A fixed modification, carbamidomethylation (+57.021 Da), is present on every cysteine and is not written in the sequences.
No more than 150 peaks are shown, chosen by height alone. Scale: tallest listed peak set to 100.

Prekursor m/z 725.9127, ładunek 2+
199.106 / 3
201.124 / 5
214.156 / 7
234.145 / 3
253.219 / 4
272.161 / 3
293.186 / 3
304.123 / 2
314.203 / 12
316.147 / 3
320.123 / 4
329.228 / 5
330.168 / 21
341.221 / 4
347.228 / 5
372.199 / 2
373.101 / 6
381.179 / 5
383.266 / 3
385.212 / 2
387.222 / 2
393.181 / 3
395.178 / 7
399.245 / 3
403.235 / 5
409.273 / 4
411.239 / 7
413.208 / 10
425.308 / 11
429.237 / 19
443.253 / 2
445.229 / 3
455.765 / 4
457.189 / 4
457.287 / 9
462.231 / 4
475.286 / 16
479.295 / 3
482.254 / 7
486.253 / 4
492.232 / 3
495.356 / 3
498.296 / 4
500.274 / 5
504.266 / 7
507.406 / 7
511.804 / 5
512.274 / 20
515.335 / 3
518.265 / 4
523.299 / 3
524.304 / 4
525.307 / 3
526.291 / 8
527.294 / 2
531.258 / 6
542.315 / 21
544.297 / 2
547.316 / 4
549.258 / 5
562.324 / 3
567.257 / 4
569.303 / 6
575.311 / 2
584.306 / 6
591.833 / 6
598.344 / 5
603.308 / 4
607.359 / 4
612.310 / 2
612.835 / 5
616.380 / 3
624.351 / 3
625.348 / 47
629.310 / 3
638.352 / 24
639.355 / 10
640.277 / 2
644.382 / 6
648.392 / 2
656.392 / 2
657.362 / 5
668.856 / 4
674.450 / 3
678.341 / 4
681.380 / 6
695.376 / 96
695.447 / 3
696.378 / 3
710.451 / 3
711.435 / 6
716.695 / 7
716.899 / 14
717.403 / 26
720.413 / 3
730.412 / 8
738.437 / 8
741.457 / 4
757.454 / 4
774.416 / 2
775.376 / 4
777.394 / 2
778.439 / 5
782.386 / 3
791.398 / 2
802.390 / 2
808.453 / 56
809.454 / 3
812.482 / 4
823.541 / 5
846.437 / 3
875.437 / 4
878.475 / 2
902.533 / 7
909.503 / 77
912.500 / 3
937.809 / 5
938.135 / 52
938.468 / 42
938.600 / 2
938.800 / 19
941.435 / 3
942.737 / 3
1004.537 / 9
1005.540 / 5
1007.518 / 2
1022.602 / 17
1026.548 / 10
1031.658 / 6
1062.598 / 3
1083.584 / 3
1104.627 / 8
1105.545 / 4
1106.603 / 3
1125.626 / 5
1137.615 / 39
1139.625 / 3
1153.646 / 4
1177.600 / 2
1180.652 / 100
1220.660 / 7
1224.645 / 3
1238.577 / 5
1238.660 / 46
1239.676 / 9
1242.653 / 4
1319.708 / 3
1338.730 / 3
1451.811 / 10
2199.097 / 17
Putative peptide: LVTDLTLGYQLSK - confident, 99%
Mods: none; Molecular formula: C66H111N15O21; Theoretical neutral mass: 1449.8079 Da; Error: +2.0 ppm; Explained intensity: 45%; Bonds covered: 10 of 12; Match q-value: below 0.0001; Source protein: Iron complex outermembrane recepter protein (SAMN05444388_105210, A0A1M5P2F0); Protein positions: 865-877; Order not fixed by the main ion series: L1-V2, S12-K13
Fragment annotation:
int(VT): 201.124
y2+: 234.145
int(TLG): 272.161
b3+: 314.203
int(VTD): 316.147
int(TDL): 330.168
y3+: 347.228
b4+: 429.237
int(LGYQ): 462.231
y4+: 475.286
y9++: 511.804
b5-H2O+: 524.304
b5+: 542.315
y10++: 569.303
b6-H2O+: 625.348
y5+: 638.352
y5+ iso1: 639.355
y6-NH3+: 678.341
y6+: 695.376
y6+ iso1: 696.378
precursor-H2O++: 716.899
precursor-NH3++: 717.403
b7-H2O+: 738.437
y7+: 808.453
y7+ iso1: 809.454
y8+: 909.503
y9+: 1022.602
y10+: 1137.615
y11-H2O+: 1220.660
y11+: 1238.660
y12-H2O+: 1319.708

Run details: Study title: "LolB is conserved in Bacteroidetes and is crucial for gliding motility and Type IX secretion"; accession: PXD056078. Taxonomy: Flavobacterium johnsoniae. The sample was digested using trypsin. Acquired on timsTOF Pro.